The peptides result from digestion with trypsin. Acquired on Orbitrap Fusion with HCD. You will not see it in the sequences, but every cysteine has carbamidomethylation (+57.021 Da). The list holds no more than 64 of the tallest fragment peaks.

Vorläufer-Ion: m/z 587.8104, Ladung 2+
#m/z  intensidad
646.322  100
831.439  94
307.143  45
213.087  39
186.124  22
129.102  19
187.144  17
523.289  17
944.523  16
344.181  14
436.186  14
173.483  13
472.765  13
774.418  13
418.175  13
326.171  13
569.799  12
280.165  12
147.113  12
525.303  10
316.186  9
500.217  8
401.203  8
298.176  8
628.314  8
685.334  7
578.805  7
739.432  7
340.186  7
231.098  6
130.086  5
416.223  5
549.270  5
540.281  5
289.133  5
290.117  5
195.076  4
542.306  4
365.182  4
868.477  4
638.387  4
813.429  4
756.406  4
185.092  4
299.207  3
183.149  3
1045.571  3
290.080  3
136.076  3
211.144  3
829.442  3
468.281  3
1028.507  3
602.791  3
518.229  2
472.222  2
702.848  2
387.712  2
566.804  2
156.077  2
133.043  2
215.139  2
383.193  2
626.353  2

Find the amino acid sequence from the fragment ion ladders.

Charge 2+ and m/z 587.8104 put the neutral mass of the precursor at 1173.606 Da.

y series, read from the C-terminus, starting from water plus a proton (19.018):
y1 147.113: +128.095 = K
y2 307.143: +160.030 = C(+57.02)
y3 436.186: +129.043 = E
y4 549.270: +113.084 = L/I
y5 646.322: +97.052 = P
y6 774.418: +128.096 = K
y7 831.439: +57.021 = G
y8 944.523: +113.084 = L/I
y9 1045.571: +101.048 = T
Remaining mass between the last y ion and MH+: 129.04 = a mass that would fit E

b ions: N-terminus first, starting mass one proton (1.007):
b2 231.098: +230.091 = a gap that fits E + T, or M + V (order open)
b3 344.181: +113.083 = L/I
b4 401.203: +57.022 = G
b6 626.353: +225.150 = a gap that fits K + P (order open)
b7 739.432: +113.079 = L/I
b8 868.477: +129.045 = E
b9 1028.507: +160.030 = C(+57.02)
Difference between MH+ less water and the last b ion: 128.10 = K

The steps fix <129.04>TLGKPLECK, where a mass stands for residues that they leave open. Leu and Ile weigh the same, so both are written L.

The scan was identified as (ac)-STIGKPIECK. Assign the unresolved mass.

- (ac)-S: calculated 129.043, observed 129.04
Its calculated mass is 1173.606 Da, and the precursor gives 1173.606.

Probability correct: 99%
Interpreted peaks: 147.11 y1, 307.14 y2, 436.19 y3, 549.27 y4, 646.32 y5, 774.42 y6, 387.71 y6(2+), 831.44 y7, 416.22 y7(2+), 944.52 y8, 472.77 y8(2+), 1045.57 y9, 523.29 y9(2+), 231.10 b2, 344.18 b3, 401.20 b4, 626.35 b6, 739.43 b7, 868.48 b8, 1028.51 b9, 129.10 y1-18, 130.09 y1-17, 289.13 y2-18, 290.12 y2-17, 418.18 y3-18, 628.31 y5-18, 756.41 y6-18, 813.43 y7-18, 213.09 b2-18, 326.17 b3-18, 383.19 b4-18, 316.19 a3, 578.81 prec-18(2+), 183.15 internal PI-28, 186.12 internal GK, 187.14 internal TI-28, 211.14 internal PI, 215.14 internal TI, 290.08 internal EC, 299.21 internal IGK, 340.19 internal PIE, 468.28 internal KPIE, 500.22 internal PIEC, 133.04 immonium C(cam)